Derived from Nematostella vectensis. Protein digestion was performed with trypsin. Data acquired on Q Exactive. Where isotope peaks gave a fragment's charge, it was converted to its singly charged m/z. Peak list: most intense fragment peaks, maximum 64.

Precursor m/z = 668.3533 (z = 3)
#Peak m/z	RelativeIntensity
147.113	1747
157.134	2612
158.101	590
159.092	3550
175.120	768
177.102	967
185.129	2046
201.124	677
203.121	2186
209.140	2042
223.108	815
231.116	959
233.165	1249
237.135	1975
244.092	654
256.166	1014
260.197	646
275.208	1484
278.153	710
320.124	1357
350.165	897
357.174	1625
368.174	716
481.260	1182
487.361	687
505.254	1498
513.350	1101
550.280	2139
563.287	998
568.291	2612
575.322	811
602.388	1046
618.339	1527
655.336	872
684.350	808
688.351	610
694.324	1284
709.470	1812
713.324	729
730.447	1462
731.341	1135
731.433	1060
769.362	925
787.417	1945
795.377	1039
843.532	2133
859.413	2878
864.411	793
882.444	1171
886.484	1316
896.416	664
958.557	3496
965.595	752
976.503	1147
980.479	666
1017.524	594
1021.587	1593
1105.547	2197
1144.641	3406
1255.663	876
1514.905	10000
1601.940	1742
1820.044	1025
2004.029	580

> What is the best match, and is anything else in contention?
HVMLSYQWDIQDLVKK
Probability correct: 99%

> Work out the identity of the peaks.
147.113: y1, 159.092: immonium W, 209.140: a2, 237.135: b2, 275.208: y2, 350.165: b3-H2O, 357.174: b6-H2O++, 368.174: b3, 481.260: b4, 487.361: y4, 550.280: b5-H2O, 568.291: b5, 602.388: y5, 730.447: y6, 843.532: y7, 859.413: b7, 958.557: y8, 1144.641: y9, 1255.663: y10-NH3

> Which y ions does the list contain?
y1, y2, y4, y5, y6, y7, y8 and y9.